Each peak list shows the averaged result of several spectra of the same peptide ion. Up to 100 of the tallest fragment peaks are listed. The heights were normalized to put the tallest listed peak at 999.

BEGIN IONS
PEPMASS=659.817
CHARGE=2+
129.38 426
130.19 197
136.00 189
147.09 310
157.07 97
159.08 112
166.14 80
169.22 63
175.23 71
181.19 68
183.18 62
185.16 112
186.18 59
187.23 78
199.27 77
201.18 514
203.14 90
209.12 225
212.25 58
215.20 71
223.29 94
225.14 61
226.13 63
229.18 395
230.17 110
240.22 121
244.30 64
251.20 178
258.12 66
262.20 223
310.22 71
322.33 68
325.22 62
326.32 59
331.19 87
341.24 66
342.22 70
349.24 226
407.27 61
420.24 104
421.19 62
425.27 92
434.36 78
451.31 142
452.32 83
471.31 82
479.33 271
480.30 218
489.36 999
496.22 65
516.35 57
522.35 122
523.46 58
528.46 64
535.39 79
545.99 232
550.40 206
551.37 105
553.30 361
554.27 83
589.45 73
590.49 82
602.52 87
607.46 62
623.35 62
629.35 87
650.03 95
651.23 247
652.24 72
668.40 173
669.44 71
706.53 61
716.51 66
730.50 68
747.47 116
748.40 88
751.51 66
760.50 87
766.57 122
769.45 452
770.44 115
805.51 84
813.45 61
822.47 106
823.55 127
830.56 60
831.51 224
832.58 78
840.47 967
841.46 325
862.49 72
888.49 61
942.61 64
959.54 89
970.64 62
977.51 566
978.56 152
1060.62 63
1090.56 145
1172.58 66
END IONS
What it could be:
* DLLHATDGFSDK [0.99]
Modified residues: none; Calculated monoisotopic mass: 1317.6201 Da
Annotation:
| m/z | ion |
|---|---|
| 147.09 | y1 |
| 201.18 | a2 |
| 229.18 | b2 |
| 262.20 | y2 |
| 331.19 | y3-H2O |
| 342.22 | b3 |
| 349.24 | y3 |
| 451.31 | a4 |
| 479.33 | b4 |
| 489.36 | y9++ |
| 496.22 | y4 |
| 522.35 | a5 |
| 535.39 | y5-H2O |
| 545.99 | y10++ |
| 550.40 | b5 |
| 553.30 | y5 |
| 554.27 | y5 isotope |
| 602.52 | y11++ |
| 668.40 | y6 |
| 669.44 | y6 isotope |
| 766.57 | b7 |
| 769.45 | y7 |
| 770.44 | y7 isotope |
| 805.51 | b8-H2O |
| 822.47 | y8-H2O |
| 823.55 | b8 |
| 840.47 | y8 |
| 841.46 | y8 isotope |
| 970.64 | b9 |
| 977.51 | y9 |
| 978.56 | y9 isotope |
| 1090.56 | y10 |
| 1172.58 | b11 |

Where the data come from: Sample source (organism): Zea mays. Fragmentation | HCD. Fragment m/z values are accurate only to about 0.5.